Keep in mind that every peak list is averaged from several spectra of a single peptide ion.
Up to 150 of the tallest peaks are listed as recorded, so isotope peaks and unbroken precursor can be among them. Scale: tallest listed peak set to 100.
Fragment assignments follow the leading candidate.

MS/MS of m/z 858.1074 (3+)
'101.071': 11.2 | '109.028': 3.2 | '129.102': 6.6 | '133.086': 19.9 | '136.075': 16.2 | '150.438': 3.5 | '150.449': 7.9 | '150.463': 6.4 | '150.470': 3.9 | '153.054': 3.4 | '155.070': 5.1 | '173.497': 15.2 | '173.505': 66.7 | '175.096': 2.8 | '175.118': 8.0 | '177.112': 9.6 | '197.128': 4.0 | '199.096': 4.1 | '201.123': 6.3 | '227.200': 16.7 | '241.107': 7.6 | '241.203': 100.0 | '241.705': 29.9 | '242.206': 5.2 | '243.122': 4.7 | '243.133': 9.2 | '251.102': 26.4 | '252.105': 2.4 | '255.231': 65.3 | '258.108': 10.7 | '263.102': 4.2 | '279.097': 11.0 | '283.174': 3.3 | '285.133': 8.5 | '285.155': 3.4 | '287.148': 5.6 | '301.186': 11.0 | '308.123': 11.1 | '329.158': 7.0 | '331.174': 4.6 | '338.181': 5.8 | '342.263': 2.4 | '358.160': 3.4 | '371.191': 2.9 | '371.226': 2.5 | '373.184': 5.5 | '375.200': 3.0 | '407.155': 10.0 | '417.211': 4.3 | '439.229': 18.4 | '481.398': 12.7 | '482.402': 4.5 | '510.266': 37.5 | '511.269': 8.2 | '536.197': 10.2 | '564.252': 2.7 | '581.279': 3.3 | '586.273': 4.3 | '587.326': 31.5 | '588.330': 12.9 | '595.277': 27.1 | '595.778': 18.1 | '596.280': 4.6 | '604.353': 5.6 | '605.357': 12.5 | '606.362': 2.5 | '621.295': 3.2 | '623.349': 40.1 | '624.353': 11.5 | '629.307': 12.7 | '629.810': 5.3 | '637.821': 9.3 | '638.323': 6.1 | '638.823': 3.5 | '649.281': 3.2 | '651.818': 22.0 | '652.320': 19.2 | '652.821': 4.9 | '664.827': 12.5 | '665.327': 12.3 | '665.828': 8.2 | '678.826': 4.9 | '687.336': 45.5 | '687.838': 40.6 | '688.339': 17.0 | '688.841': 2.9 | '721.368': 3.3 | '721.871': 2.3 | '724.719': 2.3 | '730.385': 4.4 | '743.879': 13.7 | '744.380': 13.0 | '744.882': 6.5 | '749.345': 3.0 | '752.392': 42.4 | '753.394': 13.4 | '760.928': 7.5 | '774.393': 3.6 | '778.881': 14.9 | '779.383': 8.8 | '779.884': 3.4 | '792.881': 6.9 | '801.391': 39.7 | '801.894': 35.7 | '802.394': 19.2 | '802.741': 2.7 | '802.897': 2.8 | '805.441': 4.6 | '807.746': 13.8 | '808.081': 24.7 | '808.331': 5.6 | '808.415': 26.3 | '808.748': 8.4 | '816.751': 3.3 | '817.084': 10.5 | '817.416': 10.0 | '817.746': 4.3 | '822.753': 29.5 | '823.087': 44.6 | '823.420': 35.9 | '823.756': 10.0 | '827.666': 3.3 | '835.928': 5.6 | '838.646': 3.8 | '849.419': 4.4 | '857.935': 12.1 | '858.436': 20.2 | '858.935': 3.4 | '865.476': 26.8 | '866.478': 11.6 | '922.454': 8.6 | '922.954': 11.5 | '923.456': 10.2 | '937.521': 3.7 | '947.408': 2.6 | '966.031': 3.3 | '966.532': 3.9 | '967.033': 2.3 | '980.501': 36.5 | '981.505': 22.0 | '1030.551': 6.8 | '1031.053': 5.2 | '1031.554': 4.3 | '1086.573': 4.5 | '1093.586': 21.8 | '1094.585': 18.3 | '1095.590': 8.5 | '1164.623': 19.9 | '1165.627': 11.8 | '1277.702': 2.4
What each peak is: imm Q at 101.071 | imm Y at 136.075 | y_1 at 175.118 | y_2 at 338.181 | internal DLE at 358.160 | internal QEL at 371.191 | internal DYQ at 407.155 | y_3 at 439.229 | y_4 at 510.266 | y_4 13C at 511.269 | internal DYQE at 536.197 | y_5 at 623.349 | y_5 13C at 624.353 | y_6 at 752.392 | y_6 13C at 753.394 | y_7 at 865.476 | y_7 13C at 866.478 | y_8 at 980.501 | y_8 13C at 981.505 | y_9 at 1093.586 | y_9 13C at 1094.585 | y_9 13C2 at 1095.590 | y_10 at 1164.623 | y_10 13C at 1165.627 | y_11 at 1277.702
Suggested sequence: RDYQELM[Oxidation]NTKLALDLEIATYR (99%)
Theoretical neutral mass: 2571.3003 Da
Intensity explained: 22%
Source protein: Keratin, type II cytoskeletal 1 (KRT1, P04264)
Taxon: Homo sapiens
Order not fixed by the main ion series: R1-K10

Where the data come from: In terms of species, the sample is from Homo sapiens. Fragmentation | HCD.